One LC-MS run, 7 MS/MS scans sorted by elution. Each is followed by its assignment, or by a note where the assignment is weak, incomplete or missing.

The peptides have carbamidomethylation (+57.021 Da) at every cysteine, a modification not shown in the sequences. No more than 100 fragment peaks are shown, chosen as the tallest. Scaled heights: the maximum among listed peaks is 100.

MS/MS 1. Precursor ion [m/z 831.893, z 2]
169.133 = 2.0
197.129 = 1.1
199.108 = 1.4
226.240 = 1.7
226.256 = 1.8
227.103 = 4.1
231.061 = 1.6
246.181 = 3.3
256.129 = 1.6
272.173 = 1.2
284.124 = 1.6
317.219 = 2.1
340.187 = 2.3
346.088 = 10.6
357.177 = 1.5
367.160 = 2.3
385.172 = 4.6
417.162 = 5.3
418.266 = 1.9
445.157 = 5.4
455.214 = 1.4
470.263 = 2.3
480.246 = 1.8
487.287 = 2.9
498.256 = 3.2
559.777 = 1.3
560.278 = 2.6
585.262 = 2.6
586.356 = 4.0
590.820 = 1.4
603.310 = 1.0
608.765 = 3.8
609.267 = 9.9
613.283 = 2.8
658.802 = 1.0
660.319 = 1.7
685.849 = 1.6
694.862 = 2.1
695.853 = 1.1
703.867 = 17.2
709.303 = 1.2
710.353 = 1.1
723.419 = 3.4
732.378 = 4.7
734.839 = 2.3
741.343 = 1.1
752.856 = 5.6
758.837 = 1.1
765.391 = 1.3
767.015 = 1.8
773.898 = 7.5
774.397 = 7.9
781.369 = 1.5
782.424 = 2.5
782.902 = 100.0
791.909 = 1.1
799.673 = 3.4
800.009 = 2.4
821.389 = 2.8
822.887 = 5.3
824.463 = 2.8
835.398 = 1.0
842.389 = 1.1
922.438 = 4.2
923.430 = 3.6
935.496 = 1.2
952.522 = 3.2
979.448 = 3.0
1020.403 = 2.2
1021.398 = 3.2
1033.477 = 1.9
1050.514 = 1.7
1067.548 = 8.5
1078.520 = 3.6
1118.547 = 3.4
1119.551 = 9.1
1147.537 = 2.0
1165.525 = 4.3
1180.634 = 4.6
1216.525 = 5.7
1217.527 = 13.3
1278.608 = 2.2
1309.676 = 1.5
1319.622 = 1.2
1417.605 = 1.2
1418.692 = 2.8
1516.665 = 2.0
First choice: TGPELDQTHVS[+79.9663]TAVK (high); alternatively TGPEIDQTHVS[+79.9663]TAVK (very low)
Mass alone cannot separate the I and L versions.
Share of listed intensity explained: 65%; Bond coverage: 14 of 14; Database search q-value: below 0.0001; Order not fixed by the main ion series: none
Identified fragments for the first candidate: 246.181 y2 | 317.219 y3 | 418.266 y4 | 585.262 y5 | 821.389 y7 | 922.438 y8 | 1165.525 y10 | 1278.608 y11 | 752.856 y13^2 | 781.369 y14^2 | 256.129 b3 | 385.172 b4 | 498.256 b5 | 613.283 b6 | 741.343 b7 | 842.389 b8 | 979.448 b9 | 1078.520 b10 | 1417.605 b13 | 709.303 b13^2 | 1516.665 b14 | 758.837 b14^2 | 487.287 y5-H3PO4 | 586.356 y6-H3PO4 | 723.419 y7-H3PO4 | 824.463 y8-H3PO4 | 952.522 y9-H3PO4 | 1033.477 y9-NH3 | 1067.548 y10-H3PO4 | 1180.634 y11-H3PO4 | 590.820 y11-H3PO4^2 | 1309.676 y12-H3PO4 | 703.867 y13-H3PO4^2 | 732.378 y14-H3PO4^2 | 367.160 b4-H2O | 480.246 b5-H2O | 1147.537 b11-H3PO4 | 1319.622 b13-H3PO4 | 660.319 b13-H3PO4^2 | 1418.692 b14-H3PO4 | 357.177 a4 | 470.263 a5 | 782.902 prec-H3PO4^2 | 822.887 prec-H2O^2 | 199.108 int(PE-CO) | 227.103 int(PE) | 284.124 int(GPE) | 340.187 int(PEL) | 455.214 int(PELD)

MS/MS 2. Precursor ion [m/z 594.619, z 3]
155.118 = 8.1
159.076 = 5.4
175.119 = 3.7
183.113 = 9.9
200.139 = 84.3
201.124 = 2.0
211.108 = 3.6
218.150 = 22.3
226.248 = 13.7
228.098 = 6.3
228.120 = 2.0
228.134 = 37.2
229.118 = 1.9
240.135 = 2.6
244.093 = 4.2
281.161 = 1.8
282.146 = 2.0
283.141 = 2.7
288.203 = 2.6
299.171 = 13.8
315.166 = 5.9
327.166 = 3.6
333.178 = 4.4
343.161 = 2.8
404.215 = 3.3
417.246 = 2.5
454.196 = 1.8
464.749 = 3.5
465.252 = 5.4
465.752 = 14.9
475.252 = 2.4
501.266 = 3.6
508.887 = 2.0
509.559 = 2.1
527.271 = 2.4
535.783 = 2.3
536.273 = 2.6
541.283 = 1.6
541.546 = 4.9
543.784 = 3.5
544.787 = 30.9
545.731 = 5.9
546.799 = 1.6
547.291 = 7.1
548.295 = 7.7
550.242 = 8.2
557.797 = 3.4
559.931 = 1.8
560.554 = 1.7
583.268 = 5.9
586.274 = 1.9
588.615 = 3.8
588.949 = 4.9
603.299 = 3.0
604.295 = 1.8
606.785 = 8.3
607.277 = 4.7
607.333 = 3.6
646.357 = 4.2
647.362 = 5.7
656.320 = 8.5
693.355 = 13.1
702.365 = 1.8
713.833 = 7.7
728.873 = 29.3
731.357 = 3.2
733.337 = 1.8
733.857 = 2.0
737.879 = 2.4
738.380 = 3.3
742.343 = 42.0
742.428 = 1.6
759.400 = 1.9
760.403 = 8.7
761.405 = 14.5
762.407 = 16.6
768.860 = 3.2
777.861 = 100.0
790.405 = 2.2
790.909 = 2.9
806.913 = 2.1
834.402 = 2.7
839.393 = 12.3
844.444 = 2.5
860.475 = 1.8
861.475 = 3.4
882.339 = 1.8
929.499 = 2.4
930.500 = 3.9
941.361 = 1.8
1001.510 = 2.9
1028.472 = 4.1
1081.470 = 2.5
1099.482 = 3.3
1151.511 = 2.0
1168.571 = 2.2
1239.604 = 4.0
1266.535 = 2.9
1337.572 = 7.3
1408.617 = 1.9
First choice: NLAGDVIGTRT[+79.9663]EAADAK (moderate); alternatively NLAGDVIGT[+79.9663]RTEAADAK (very low)
Positional isomers that this scan does not fully resolve.
Identified fragments for the first candidate: 218.150 y2 | 333.178 y3 | 404.215 y4 | 475.252 y5 | 604.295 y6 | 1099.482 y10 | 550.242 y10^2 | 606.785 y11^2 | 656.320 y12^2 | 713.833 y13^2 | 742.343 y14^2 | 777.861 y15^2 | 834.402 y16^2 | 228.134 b2 | 299.171 b3 | 201.124 y2-NH3 | 315.166 y3-H2O | 1001.510 y10-H3PO4 | 1081.470 y10-H2O | 557.797 y11-H3PO4^2 | 607.333 y12-H3PO4^2 | 693.355 y14-H3PO4^2 | 733.337 y14-H2O^2 | 728.873 y15-H3PO4^2 | 768.860 y15-H2O^2 | 211.108 b2-NH3 | 281.161 b3-H2O | 282.146 b3-NH3 | 454.196 b5-NH3 | 200.139 a2 | 588.615 prec-H2O^3 | 588.949 prec-NH3^3 | 159.076 int(GT) | 244.093 int(AGD) | 343.161 int(AGDV)

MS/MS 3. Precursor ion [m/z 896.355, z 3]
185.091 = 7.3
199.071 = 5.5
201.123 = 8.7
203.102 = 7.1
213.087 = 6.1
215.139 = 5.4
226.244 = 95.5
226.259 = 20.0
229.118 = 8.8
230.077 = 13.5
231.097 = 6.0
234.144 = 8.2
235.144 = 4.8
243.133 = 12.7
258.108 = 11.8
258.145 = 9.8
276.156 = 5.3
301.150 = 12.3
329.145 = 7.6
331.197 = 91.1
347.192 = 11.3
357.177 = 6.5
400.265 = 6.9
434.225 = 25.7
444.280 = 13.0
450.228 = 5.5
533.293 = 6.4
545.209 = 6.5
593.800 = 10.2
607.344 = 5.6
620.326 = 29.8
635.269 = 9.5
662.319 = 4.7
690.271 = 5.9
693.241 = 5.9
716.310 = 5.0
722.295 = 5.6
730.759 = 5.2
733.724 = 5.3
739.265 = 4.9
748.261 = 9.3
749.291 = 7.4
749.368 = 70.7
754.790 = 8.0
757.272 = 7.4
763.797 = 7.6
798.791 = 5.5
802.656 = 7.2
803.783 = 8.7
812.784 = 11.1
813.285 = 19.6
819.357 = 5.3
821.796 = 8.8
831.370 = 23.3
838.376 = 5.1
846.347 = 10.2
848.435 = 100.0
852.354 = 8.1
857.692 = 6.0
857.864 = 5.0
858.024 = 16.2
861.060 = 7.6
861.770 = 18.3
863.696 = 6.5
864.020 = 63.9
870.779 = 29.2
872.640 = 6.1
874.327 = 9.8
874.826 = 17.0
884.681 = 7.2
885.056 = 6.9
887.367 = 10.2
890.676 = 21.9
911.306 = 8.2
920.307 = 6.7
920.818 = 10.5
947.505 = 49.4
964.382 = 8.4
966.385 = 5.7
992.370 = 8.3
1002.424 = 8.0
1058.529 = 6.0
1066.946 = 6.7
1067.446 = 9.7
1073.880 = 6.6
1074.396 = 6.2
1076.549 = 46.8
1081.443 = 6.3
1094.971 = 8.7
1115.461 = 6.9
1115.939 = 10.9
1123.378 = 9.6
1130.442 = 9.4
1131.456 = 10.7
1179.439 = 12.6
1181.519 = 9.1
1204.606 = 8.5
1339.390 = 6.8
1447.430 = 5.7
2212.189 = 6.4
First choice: ETDS[+79.9663]S[+79.9663]SEKDAEGSQEVVESVSAEK (very low); alternatively ETDS[+79.9663]SS[+79.9663]EKDAEGSQEVVESVSAEK (very low); alternatively ETDSS[+79.9663]S[+79.9663]EKDAEGSQEVVESVSAEK (very low); alternatively ETDS[+79.9663]SSEKDAEGS[+79.9663]QEVVESVSAEK (very low)
Positional isomers that this scan does not fully resolve.
Identified fragments for the first candidate: 276.156 y2 | 347.192 y3 | 434.225 y4 | 533.293 y5 | 620.326 y6 | 749.368 y7 | 848.435 y8 | 947.505 y9 | 1076.549 y10 | 1204.606 y11 | 231.097 b2 | 1339.390 b11 | 870.779 b15^2 | 920.307 b16^2 | 258.145 y2-H2O | 1058.529 y10-H2O | 593.800 y11-H2O^2 | 213.087 b2-H2O | 693.241 b13-H3PO4^2 | 757.272 b14-H3PO4^2 | 821.796 b15-H3PO4^2 | 861.770 b15-H2O^2 | 911.306 b16-H2O^2 | 203.102 a2 | 863.696 prec-H3PO4^3 | 890.676 prec-NH3^3 | 258.108 int(AEG) | 357.177 int(QEV)

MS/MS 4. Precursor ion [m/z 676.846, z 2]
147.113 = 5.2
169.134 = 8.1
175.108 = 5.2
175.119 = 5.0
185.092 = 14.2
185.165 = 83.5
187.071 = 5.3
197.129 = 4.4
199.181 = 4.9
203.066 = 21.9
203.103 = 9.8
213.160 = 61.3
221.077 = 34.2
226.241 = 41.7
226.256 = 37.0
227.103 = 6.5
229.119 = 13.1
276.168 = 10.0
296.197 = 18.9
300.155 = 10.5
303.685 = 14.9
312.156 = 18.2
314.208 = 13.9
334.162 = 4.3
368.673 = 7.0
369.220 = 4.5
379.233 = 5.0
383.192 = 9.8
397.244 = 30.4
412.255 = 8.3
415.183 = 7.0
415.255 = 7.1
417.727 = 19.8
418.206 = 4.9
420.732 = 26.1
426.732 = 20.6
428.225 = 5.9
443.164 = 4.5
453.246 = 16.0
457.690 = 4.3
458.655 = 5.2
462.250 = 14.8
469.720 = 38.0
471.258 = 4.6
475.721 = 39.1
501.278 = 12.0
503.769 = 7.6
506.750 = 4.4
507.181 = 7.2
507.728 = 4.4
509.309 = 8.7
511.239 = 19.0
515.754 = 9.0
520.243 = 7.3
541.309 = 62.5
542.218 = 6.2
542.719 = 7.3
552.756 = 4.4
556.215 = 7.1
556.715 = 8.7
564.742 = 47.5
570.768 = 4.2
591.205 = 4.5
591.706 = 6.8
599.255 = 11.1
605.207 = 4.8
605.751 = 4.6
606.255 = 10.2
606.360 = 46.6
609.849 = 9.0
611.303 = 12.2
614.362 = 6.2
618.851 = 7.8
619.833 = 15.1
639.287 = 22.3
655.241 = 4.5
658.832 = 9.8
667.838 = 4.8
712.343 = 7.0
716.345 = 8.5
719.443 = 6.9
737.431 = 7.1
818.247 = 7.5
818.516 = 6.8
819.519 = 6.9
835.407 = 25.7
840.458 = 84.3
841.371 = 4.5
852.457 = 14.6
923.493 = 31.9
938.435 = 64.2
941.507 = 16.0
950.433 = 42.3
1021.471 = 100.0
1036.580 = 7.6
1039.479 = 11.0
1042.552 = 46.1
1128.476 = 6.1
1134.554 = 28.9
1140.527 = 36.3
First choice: VITTPELGVS[+79.9663]TR (high); alternatively VITTPELGVST[+79.9663]R (very low)
Positional isomers that this scan does not fully resolve.
Share of listed intensity explained: 46%; Bond coverage: 9 of 11; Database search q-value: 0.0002; Order not fixed by the main ion series: V1-I2, G8-V9
Identified fragments for the first candidate: 175.119 y1 | 276.168 y2 | 443.164 y3 | 599.255 y5 | 712.343 y6 | 841.371 y7 | 938.435 y8 | 469.720 y8^2 | 1039.479 y9 | 520.243 y9^2 | 1140.527 y10 | 570.768 y10^2 | 213.160 b2 | 314.208 b3 | 415.255 b4 | 501.278 y5-H3PO4 | 614.362 y6-H3PO4 | 840.458 y8-H3PO4 | 420.732 y8-H3PO4^2 | 941.507 y9-H3PO4 | 1021.471 y9-H2O | 471.258 y9-H3PO4^2 | 511.239 y9-H2O^2 | 1042.552 y10-H3PO4 | 296.197 b3-H2O | 397.244 b4-H2O | 185.165 a2 | 667.838 prec-H2O^2 | 175.108 int(TT-CO) | 185.092 int(TT-H2O) | 203.103 int(TT) | 227.103 int(PE) | 300.155 int(TTP)

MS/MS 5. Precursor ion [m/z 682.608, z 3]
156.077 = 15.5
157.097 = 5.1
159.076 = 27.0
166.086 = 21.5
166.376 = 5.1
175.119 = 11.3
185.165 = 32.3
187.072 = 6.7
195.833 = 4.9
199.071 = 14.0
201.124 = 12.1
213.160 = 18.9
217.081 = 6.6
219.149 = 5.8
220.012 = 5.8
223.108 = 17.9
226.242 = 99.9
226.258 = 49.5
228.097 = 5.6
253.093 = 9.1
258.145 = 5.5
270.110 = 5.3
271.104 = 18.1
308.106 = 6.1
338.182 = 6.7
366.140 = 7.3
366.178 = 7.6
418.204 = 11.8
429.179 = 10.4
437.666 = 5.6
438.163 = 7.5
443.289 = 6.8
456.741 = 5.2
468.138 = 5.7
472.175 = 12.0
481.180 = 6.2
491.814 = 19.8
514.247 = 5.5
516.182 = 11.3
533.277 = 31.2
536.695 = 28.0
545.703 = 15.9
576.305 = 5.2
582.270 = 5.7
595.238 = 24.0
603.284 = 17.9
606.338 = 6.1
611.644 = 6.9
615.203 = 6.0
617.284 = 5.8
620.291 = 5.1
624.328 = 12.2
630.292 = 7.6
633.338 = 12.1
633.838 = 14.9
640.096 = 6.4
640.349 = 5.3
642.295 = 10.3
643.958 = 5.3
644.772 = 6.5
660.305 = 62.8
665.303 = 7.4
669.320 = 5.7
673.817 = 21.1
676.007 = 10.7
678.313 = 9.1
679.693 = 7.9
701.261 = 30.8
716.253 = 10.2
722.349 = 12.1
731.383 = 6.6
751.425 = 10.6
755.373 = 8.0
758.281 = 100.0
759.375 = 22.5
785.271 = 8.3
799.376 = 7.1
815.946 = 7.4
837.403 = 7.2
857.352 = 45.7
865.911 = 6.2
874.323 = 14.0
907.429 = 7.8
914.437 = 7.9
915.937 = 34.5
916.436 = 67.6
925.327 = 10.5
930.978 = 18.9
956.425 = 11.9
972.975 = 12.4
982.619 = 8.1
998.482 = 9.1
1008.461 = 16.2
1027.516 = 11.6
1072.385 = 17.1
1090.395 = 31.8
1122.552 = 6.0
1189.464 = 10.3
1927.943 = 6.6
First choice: FCCFTSASEVVGGQS[+79.9663]SSR (low); alternatively FCCFTSASEVVGGQSSS[+79.9663]R (very low); alternatively FCCFTSASEVVGGQSS[+79.9663]SR (very low)
Positional isomers that this scan does not fully resolve.
Identified fragments for the first candidate: 175.119 y1 | 516.182 y4 | 701.261 y6 | 758.281 y7 | 857.352 y8 | 429.179 y8^2 | 956.425 y9 | 308.106 b2 | 468.138 b3 | 615.203 b4 | 716.253 b5 | 874.323 b7 | 1090.395 b9 | 1189.464 b10 | 418.204 y4-H3PO4 | 603.284 y6-H3PO4 | 660.305 y7-H3PO4 | 759.375 y8-H3PO4 | 785.271 b6-H2O | 1072.385 b9-H2O

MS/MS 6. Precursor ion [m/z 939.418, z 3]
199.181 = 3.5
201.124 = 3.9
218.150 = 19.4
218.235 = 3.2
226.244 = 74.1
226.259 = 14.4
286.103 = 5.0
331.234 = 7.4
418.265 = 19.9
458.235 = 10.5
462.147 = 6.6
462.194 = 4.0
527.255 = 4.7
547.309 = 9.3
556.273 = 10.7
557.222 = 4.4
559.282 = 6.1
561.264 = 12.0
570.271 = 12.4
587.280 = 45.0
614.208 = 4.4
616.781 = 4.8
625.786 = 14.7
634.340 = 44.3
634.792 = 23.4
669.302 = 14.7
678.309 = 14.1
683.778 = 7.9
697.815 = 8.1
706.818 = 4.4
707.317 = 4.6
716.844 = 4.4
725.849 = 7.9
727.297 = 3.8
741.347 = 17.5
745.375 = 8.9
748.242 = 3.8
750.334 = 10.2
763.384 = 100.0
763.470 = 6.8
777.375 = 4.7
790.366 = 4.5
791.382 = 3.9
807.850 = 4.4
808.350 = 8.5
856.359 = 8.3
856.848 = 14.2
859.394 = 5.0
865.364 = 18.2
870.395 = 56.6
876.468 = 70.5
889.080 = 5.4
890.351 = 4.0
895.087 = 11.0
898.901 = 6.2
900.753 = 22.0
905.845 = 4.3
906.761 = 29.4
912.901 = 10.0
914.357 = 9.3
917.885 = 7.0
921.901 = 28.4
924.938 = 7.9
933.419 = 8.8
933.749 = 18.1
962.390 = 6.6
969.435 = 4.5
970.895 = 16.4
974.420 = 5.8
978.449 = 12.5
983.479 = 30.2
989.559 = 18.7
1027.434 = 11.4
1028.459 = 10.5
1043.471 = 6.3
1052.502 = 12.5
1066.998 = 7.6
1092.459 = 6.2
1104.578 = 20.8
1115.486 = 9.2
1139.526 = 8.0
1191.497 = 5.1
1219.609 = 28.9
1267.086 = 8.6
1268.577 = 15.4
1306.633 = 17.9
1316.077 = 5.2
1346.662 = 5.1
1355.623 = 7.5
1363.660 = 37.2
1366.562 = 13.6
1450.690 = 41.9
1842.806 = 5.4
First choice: SVDREPGELS[+79.9663]SESGSDDLIESESLAK (high)
Share of listed intensity explained: 71%; Bond coverage: 19 of 25; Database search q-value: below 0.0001; Order not fixed by the main ion series: S1-R4, P6-G7, S10-S11, A25-K26
Identified fragments: 218.150 y2 | 331.234 y3 | 418.265 y4 | 547.309 y5 | 634.340 y6 | 763.384 y7 | 876.468 y8 | 989.559 y9 | 1104.578 y10 | 1219.609 y11 | 1306.633 y12 | 1363.660 y13 | 1450.690 y14 | 725.849 y14^2 | 790.366 y15^2 | 1115.486 y21^2 | 458.235 b4 | 587.280 b5 | 741.347 b7 | 870.395 b8 | 983.479 b9 | 1366.562 b12 | 683.778 b12^2 | 727.297 b13^2 | 914.357 b17^2 | 970.895 b18^2 | 1027.434 b19^2 | 201.124 y2-NH3 | 745.375 y7-H2O | 716.844 y14-H2O^2 | 924.938 y18-H3PO4^2 | 1052.502 b10-H3PO4 | 1139.526 b11-H3PO4 | 570.271 b11-H3PO4^2 | 1268.577 b12-H3PO4 | 634.792 b12-H3PO4^2 | 678.309 b13-H3PO4^2 | 706.818 b14-H3PO4^2 | 750.334 b15-H3PO4^2 | 807.850 b16-H3PO4^2 | 865.364 b17-H3PO4^2 | 905.845 b17-NH3^2 | 1842.806 b18-H3PO4 | 921.901 b18-H3PO4^2 | 978.449 b19-H3PO4^2 | 559.282 a5 | 906.761 prec-H3PO4^3 | 933.419 prec-H2O^3 | 933.749 prec-NH3^3 | 707.317 b14-H3PO4^2 M+1 | 808.350 b16-H3PO4^2 M+1

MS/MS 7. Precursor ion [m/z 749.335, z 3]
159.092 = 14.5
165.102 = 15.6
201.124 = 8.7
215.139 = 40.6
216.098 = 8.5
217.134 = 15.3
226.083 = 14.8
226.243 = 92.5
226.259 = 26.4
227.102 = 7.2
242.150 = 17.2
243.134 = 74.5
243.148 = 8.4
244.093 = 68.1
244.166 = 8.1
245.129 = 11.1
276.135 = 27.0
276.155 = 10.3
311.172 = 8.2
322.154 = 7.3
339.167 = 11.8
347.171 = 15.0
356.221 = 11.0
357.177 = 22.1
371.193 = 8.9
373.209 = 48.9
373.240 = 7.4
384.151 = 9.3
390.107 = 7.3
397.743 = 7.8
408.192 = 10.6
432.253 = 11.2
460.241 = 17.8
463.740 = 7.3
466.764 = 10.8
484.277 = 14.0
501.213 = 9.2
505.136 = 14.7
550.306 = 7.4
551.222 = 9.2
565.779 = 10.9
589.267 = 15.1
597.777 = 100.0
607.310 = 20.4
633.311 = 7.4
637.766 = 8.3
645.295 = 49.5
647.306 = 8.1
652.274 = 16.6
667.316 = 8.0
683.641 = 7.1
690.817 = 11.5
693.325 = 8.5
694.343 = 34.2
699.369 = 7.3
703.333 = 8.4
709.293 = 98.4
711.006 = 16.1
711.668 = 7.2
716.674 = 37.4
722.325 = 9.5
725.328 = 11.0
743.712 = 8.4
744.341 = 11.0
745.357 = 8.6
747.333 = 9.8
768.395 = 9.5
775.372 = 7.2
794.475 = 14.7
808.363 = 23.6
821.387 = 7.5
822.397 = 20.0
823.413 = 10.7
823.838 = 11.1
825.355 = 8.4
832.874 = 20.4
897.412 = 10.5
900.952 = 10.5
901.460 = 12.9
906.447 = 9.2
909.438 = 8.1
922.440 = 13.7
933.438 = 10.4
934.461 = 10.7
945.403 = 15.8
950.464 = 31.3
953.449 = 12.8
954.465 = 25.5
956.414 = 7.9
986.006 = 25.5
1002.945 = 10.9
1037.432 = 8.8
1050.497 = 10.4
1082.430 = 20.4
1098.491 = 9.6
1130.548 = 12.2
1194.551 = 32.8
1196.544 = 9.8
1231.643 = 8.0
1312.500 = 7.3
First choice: IELQSQS[+79.9663]WPM[+15.9949]QQSFSPEK (high)
Share of listed intensity explained: 38%; Bond coverage: 13 of 17; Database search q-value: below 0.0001; Order not fixed by the main ion series: I1-E2, S5-Q6, P9-M10, E17-K18
Identified fragments: 276.155 y2 | 373.209 y3 | 460.241 y4 | 607.310 y5 | 694.343 y6 | 822.397 y7 | 950.464 y8 | 1194.551 y10 | 597.777 y10^2 | 690.817 y11^2 | 243.134 b2 | 356.221 b3 | 484.277 b4 | 699.369 b6 | 933.438 y8-NH3 | 1130.548 y10-CH4SO | 565.779 y10-CH4SO^2 | 589.267 y10-NH3^2 | 725.328 y12-H3PO4^2 | 832.874 y14-H3PO4^2 | 953.449 y16-H3PO4^2 | 768.395 b7-H3PO4 | 954.465 b8-H3PO4 | 215.139 a2 | 716.674 prec-H3PO4^3 | 371.193 int(ELQ) | 501.213 int(PM[+15.9949]QQ) | 159.092 Imm-W

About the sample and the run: Source species: Arabidopsis thaliana. Sample details: strain: Col-0; genotype: wild type; material: root; treatment: abscisic acid (ABA); dose: 50 µM; time: 0 min; extract: phosphopeptide enrichment (HAMMOC). enzyme=trypsin. Acquisition details: instrument Q Exactive, fragmentation HCD.